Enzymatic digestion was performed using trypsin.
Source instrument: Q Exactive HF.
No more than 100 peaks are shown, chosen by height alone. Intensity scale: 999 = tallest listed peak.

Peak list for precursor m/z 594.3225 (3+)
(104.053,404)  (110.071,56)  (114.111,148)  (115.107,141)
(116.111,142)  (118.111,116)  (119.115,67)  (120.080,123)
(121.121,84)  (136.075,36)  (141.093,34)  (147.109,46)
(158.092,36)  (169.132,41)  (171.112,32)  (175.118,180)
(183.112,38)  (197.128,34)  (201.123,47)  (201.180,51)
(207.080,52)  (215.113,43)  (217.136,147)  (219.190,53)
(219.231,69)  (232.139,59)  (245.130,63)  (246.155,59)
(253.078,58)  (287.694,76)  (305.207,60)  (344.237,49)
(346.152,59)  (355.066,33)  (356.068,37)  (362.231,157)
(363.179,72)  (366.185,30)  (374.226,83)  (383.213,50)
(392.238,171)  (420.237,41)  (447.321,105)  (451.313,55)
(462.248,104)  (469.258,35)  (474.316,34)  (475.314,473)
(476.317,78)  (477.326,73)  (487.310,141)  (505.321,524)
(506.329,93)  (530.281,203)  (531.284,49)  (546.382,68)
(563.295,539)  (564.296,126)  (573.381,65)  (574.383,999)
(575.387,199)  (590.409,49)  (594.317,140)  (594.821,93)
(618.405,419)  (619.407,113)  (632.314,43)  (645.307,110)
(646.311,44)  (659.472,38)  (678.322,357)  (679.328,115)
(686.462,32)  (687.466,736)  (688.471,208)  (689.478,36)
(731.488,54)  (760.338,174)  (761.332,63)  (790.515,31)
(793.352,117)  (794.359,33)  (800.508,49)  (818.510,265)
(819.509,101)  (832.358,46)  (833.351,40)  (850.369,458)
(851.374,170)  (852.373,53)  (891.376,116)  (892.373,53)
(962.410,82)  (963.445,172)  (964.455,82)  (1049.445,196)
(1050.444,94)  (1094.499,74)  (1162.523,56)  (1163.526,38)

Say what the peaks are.
175.12 -> y1, 232.14 -> y2, 363.18 -> y3, 462.25 -> y4, 563.30 -> y5, 678.32 -> y6, 793.35 -> y7, 850.37 -> y8, 963.45 -> y9, 1094.50 -> y10, 362.23 -> b1, 475.31 -> b2, 574.38 -> b3, 687.47 -> b4, 818.51 -> b5, 158.09 -> y1-NH3, 215.11 -> y2-NH3, 346.15 -> y3-NH3, 832.36 -> y8-H2O, 645.31 -> y12-NH3 2+, 800.51 -> b5-H2O, 447.32 -> a2, 546.38 -> a3, 659.47 -> a4, 790.52 -> a5, 171.11 -> internal IG, 183.11 -> internal TV-H2O, 201.12 -> internal TV, 217.14 -> internal IM-CO, 245.13 -> internal IM, 104.05 -> imm M, 114.11 -> reporter ion, 115.11 -> reporter ion, 116.11 -> reporter ion, 118.11 -> reporter ion, 119.12 -> reporter ion, 121.12 -> reporter ion, 476.32 -> b2 13C, 564.30 -> y5 13C, 575.39 -> b3 13C, 679.33 -> y6 13C, 688.47 -> b4 13C, 689.48 -> b4 13C2, 794.36 -> y7 13C, 819.51 -> b5 13C, 851.37 -> y8 13C, 852.37 -> y8 13C2, 964.46 -> y9 13C

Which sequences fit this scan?
(+304.21)-GIVIMIGDN(+0.98)TVMGR [0.99]

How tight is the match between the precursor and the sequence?
m/z calculated: 594.3249. Resulting error: -4.1 ppm.

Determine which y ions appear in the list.
y1, y2, y3, y4, y5, y6, y7, y8, y9 and y10.

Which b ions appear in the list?
b1, b2, b3, b4 and b5.